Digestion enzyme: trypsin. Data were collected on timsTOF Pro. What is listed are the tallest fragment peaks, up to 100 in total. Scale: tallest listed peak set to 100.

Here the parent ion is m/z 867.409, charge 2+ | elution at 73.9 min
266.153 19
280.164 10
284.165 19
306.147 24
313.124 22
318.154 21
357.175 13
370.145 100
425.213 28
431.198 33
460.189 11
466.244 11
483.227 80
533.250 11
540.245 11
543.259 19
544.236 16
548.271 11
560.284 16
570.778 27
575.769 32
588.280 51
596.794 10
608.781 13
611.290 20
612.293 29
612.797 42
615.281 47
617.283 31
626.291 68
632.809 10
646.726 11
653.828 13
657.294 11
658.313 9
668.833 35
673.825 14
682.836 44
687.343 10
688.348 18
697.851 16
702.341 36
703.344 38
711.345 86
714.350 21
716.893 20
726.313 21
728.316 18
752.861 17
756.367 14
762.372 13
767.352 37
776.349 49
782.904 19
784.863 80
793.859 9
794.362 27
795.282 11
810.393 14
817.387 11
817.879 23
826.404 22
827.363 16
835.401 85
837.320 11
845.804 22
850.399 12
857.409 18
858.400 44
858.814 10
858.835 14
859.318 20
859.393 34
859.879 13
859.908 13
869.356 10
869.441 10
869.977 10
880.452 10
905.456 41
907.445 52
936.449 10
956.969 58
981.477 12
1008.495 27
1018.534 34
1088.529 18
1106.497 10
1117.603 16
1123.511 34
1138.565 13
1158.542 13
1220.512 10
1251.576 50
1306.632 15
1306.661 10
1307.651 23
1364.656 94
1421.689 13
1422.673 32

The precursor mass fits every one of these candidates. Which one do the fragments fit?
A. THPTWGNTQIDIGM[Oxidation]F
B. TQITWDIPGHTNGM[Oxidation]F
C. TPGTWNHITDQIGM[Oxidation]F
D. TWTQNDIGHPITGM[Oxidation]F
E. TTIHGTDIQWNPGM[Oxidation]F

C. The number of matched b and y ions is 11 for A, 8 for B, 20 for C, 9 for D and 7 for E.

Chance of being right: 99%
Peak labels: {"y2": 313.124, "y3": 370.145, "y4": 483.227, "y5": 611.290, "y6": 726.313, "y7": 827.363, "b4": 357.175, "b5": 543.259, "b6": 657.294, "b7": 794.362, "b8": 907.445, "b9": 1008.495, "b10": 1123.511, "b11": 1251.576, "b11(2+)": 626.291, "b12": 1364.656, "b12(2+)": 682.836, "b13": 1421.689, "b13(2+)": 711.345, "b14(2+)": 784.863, "y3-CH4SO": 306.147, "b7-H2O": 776.349, "b10-NH3": 1106.497, "b11-H2O(2+)": 617.283, "b12-H2O(2+)": 673.825, "b13-H2O(2+)": 702.341, "parent-CH4SO(2+)": 835.401, "parent-H2O(2+)": 858.400, "internal-NHIT": 466.244}